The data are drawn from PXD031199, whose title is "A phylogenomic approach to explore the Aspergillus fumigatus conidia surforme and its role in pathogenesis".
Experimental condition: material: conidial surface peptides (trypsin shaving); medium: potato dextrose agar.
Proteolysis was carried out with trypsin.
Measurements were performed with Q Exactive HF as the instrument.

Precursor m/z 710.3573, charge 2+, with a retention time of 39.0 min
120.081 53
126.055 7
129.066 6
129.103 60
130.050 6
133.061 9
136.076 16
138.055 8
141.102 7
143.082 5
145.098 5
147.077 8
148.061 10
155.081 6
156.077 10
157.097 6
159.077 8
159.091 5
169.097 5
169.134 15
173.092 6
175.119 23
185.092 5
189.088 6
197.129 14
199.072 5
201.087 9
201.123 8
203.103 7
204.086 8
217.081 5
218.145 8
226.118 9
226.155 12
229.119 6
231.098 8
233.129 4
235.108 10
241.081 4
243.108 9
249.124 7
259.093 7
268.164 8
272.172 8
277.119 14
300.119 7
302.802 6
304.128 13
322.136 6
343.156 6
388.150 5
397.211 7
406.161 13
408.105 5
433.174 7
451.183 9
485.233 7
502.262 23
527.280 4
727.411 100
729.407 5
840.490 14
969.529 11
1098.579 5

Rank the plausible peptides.
SSFEEIPKPTER (99%)

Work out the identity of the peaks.
y6 (727.411), immonium F (120.081), y1 (175.119), y4 (502.262), y7 (840.490), b3-H2O (304.128), int(FEE) (406.161), y8 (969.529), b4 (451.183), a2 (147.077), b4-H2O (433.174), y4-NH3 (485.233), b3 (322.136), y9 (1098.579), int(FEE-H2O) (388.150)

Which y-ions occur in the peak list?
y1, y4, y6, y7, y8 and y9.